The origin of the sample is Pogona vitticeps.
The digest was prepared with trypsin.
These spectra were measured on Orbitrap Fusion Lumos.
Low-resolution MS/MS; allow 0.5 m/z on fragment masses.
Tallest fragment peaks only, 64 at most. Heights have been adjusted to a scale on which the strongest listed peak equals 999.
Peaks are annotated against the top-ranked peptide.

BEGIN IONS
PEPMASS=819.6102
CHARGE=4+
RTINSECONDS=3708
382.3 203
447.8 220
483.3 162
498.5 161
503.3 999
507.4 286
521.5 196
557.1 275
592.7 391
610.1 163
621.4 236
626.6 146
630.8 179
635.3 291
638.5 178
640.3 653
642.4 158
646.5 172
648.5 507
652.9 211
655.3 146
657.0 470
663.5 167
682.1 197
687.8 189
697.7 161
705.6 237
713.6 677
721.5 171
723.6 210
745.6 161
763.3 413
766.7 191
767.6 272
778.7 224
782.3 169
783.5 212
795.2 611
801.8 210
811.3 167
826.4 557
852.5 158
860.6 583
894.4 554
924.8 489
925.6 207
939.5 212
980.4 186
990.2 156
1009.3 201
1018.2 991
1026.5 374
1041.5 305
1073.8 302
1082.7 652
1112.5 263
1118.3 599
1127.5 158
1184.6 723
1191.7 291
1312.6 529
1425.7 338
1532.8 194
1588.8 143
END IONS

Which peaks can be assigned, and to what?
382.3 → b(6)++
447.8 → b(7)++
503.3 → y(4)
521.5 → b(8)++
557.1 → b(9)++
621.4 → b(10)++
635.3 → b(5)
640.3 → y(5)
657.0 → y(11)++
713.6 → y(12)++
763.3 → b(6)
778.7 → b(13)++
795.2 → y(13)++
826.4 → y(6)
860.6 → y(14)++
894.4 → b(7)
924.8 → y(15)++
939.5 → y(7)
1018.2 → y(17)++
1026.5 → y(8)
1041.5 → b(8)
1082.7 → y(18)++
1112.5 → b(9)
1118.3 → y(19)++
1127.5 → y(9)
1184.6 → y(10)
1191.7 → y(20)++
1312.6 → y(11)
1425.7 → y(12)
1588.8 → y(13)

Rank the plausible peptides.
#1 C[Carbamidomethyl]VKC[Carbamidomethyl]SQMFAEGEEMYLQGTSIWHPAC[Carbamidomethyl]R: 99%

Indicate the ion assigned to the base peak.
m/z 503.3 is y(4): the last 4 residues (PACR), charge 1+.

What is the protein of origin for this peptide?
Actin-binding LIM protein 2 (ABLIM2, A0A6J0UTC9), residues 238 to 264.